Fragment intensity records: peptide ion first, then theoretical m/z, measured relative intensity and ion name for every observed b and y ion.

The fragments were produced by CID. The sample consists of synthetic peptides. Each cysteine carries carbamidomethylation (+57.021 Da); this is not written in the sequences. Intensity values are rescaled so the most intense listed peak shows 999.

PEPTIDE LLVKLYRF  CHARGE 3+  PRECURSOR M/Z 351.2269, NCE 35
{227.175, 110} (b2)
{227.673, 40} (b4 2+)
{299.671, 10} (y4 2+)
{363.719, 30} (y5 2+)
{413.253, 999} (y6 2+)
{469.795, 280} (y7 2+)
{485.251, 10} (y3)
{598.335, 40} (y4)

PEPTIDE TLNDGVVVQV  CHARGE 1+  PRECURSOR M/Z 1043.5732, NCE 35
{329.182, 27} (b3)
{345.213, 27} (y3)
{444.209, 189} (b4)
{501.230, 27} (b5)
{543.350, 67} (y5)
{600.299, 378} (b6)
{699.367, 621} (b7)
{715.398, 67} (y7)
{798.436, 999} (b8)
{829.441, 216} (y8)
{926.494, 959} (b9)

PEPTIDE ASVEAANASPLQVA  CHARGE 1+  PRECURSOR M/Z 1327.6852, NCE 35
{527.319, 160} (y5)
{614.351, 100} (y6)
{643.305, 30} (b7)
{685.388, 30} (y7)
{714.342, 40} (b8)
{799.431, 50} (y8)
{801.374, 130} (b9)
{870.468, 50} (y9)
{898.427, 10} (b10)
{941.505, 40} (y10)
{1011.511, 80} (b11)
{1070.548, 30} (y11)
{1139.569, 210} (b12)
{1169.616, 30} (y12)
{1238.638, 999} (b13)
{1256.648, 30} (y13)

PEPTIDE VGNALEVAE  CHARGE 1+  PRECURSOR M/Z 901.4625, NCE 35
{342.177, 58} (b4)
{447.209, 38} (y4)
{455.261, 77} (b5)
{560.293, 58} (y5)
{584.304, 384} (b6)
{631.330, 19} (y6)
{683.372, 864} (b7)
{745.373, 58} (y7)
{754.409, 999} (b8)
{802.394, 500} (y8)

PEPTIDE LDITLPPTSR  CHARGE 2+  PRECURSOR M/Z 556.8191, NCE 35
{175.119, 55} (y1)
{229.118, 55} (b2)
{262.151, 37} (y2)
{279.156, 19} (y5 2+)
{335.698, 19} (y6 2+)
{342.202, 296} (b3)
{363.199, 55} (y3)
{442.764, 296} (y8 2+)
{443.250, 999} (b4)
{460.251, 185} (y4)
{500.277, 37} (y9 2+)
{653.387, 37} (b6)
{670.388, 462} (y6)
{771.436, 518} (y7)
{884.520, 92} (y8)

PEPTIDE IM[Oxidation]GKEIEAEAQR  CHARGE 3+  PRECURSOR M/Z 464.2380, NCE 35
{175.119, 40} (y1)
{187.611, 20} (y3 2+)
{252.132, 10} (y4 2+)
{261.127, 80} (b2)
{288.147, 80} (b5 2+)
{303.178, 70} (y2)
{318.148, 10} (b3)
{344.689, 70} (b6 2+)
{352.172, 30} (y6 2+)
{374.215, 350} (y3)
{409.210, 150} (b7 2+)
{444.728, 240} (b8 2+)
{446.243, 130} (b4)
{503.257, 260} (y4)
{509.250, 160} (b9 2+)
{537.283, 30} (y9 2+)
{544.768, 40} (b10 2+)
{565.794, 959} (y10 2+)
{574.294, 420} (y5)
{575.286, 140} (b5)
{608.798, 20} (b11 2+)
{639.311, 999} (y11 2+)
{688.370, 90} (b6)
{703.337, 120} (y6)
{817.412, 80} (b7)
{888.450, 30} (b8)
{945.464, 20} (y8)

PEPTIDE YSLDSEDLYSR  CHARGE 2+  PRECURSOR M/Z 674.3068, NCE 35
{251.103, 220} (b2)
{262.151, 210} (y2)
{364.187, 40} (b3)
{425.214, 420} (y3)
{435.204, 20} (y7 2+)
{479.214, 300} (b4)
{538.298, 200} (y4)
{549.259, 250} (y9 2+)
{566.246, 80} (b5)
{592.775, 60} (y10 2+)
{653.325, 460} (y5)
{695.288, 70} (b6)
{782.368, 330} (y6)
{810.315, 120} (b7)
{869.400, 789} (y7)
{923.399, 90} (b8)
{984.427, 999} (y8)
{1086.463, 140} (b9)
{1097.511, 579} (y9)
{1173.495, 30} (b10)
{1184.543, 130} (y10)

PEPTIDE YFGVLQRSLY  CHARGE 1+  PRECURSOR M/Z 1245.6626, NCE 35
{368.160, 40} (b3)
{467.229, 50} (b4)
{538.298, 70} (y4)
{580.313, 70} (b5)
{666.357, 60} (y5)
{708.372, 50} (b6)
{779.441, 50} (y6)
{864.473, 480} (b7)
{878.509, 40} (y7)
{935.531, 140} (y8)
{951.505, 270} (b8)
{1064.589, 370} (b9)
{1082.599, 999} (y9)

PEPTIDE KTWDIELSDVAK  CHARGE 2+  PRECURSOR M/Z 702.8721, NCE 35
{218.150, 50} (y2)
{230.150, 50} (b2)
{317.218, 210} (y3)
{381.206, 20} (y7 2+)
{416.229, 50} (b3)
{432.245, 70} (y4)
{443.737, 10} (b7 2+)
{487.253, 20} (b8 2+)
{495.261, 30} (y9 2+)
{519.277, 230} (y5)
{531.256, 400} (b4)
{544.767, 30} (b9 2+)
{588.301, 20} (y10 2+)
{594.301, 20} (b10 2+)
{629.819, 20} (b11 2+)
{632.361, 350} (y6)
{638.825, 40} (y11 2+)
{644.340, 180} (b5)
{761.404, 579} (y7)
{773.383, 260} (b6)
{874.488, 839} (y8)
{886.467, 140} (b7)
{973.499, 90} (b8)
{989.515, 450} (y9)
{1088.526, 410} (b9)
{1175.594, 739} (y10)
{1187.594, 220} (b10)
{1258.631, 340} (b11)
{1276.642, 999} (y11)

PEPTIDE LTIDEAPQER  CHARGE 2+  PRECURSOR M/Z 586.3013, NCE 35
{215.139, 110} (b2)
{304.162, 20} (y2)
{432.220, 20} (y3)
{443.250, 150} (b4)
{479.235, 420} (y8 2+)
{529.273, 999} (y4)
{572.293, 190} (b5)
{600.310, 639} (y5)
{643.330, 230} (b6)
{729.353, 310} (y6)
{844.380, 539} (y7)
{868.441, 20} (b8)
{957.464, 470} (y8)
{997.484, 30} (b9)
{1058.511, 20} (y9)

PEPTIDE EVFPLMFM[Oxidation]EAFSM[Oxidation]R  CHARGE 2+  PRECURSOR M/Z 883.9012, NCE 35
{376.187, 20} (b3)
{409.186, 80} (y3)
{556.255, 100} (y4)
{586.324, 10} (b5)
{627.292, 40} (y5)
{696.311, 999} (y11 2+)
{717.364, 60} (b6)
{756.334, 70} (y6)
{769.846, 500} (y12 2+)
{819.380, 20} (y13 2+)
{864.432, 30} (b7)
{903.370, 80} (y7)
{1011.468, 20} (b8)
{1050.438, 240} (y8)
{1140.510, 20} (b9)
{1181.479, 140} (y9)
{1211.547, 70} (b10)
{1294.563, 20} (y10)
{1358.616, 80} (b11)
{1391.616, 150} (y11)
{1592.683, 10} (b13)

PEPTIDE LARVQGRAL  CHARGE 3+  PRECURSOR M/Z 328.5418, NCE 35
{185.128, 30} (b2)
{284.682, 20} (b5 2+)
{313.193, 10} (b6 2+)
{400.248, 340} (y7 2+)
{416.262, 60} (y4)
{426.762, 50} (b8 2+)
{435.767, 999} (y8 2+)

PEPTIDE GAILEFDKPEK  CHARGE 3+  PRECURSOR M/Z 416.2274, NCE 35
{129.066, 30} (b2)
{242.150, 40} (b3)
{355.234, 10} (b4)
{437.737, 20} (b8 2+)
{446.724, 70} (y7 2+)
{503.266, 320} (y8 2+)
{559.808, 999} (y9 2+)

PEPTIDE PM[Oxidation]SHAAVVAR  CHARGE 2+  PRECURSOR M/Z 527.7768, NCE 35
{175.119, 140} (y1)
{245.095, 430} (b2)
{246.156, 150} (y2)
{293.687, 20} (y6 2+)
{332.127, 110} (b3)
{345.224, 180} (y3)
{355.668, 20} (b7 2+)
{362.217, 160} (y7 2+)
{405.202, 230} (b8 2+)
{440.721, 110} (b9 2+)
{444.293, 150} (y4)
{469.186, 140} (b4)
{479.250, 320} (y9 2+)
{515.330, 470} (y5)
{540.224, 130} (b5)
{586.367, 519} (y6)
{611.261, 90} (b6)
{710.329, 120} (b7)
{723.426, 350} (y7)
{809.397, 60} (b8)
{810.458, 999} (y8)
{880.435, 130} (b9)
{957.493, 50} (y9)